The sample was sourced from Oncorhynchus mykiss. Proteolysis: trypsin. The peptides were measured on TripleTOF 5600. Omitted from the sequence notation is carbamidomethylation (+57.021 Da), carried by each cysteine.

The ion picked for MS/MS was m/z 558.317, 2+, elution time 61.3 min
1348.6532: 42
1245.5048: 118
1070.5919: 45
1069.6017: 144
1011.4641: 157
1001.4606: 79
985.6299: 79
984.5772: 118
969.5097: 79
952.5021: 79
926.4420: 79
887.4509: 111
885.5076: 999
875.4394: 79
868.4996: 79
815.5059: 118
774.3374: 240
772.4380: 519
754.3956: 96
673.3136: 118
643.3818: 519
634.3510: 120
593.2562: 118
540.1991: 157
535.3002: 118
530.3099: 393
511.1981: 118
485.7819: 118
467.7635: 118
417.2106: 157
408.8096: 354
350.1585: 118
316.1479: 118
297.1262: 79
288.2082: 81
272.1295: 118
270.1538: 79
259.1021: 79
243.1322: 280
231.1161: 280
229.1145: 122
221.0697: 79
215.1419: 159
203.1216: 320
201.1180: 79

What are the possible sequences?
MVLELLQNR (99%)

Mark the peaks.
530.3099 -> y4 | 643.3818 -> y5 | 772.4380 -> y6 | 885.5076 -> y7 | 984.5772 -> y8 | 231.1161 -> b2 | 868.4996 -> y7-NH3 | 203.1216 -> a2 | 243.1322 -> int(LE)

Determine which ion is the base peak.
Ion y7 is the peak at m/z 885.5076: the last 7 residues (LELLQNR), charge 1+.

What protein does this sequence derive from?
Osteoclast-stimulating factor 1 (sh3d21, A0A8C7TSB4), residues 445 to 453; number of other genes with the same peptide: 1.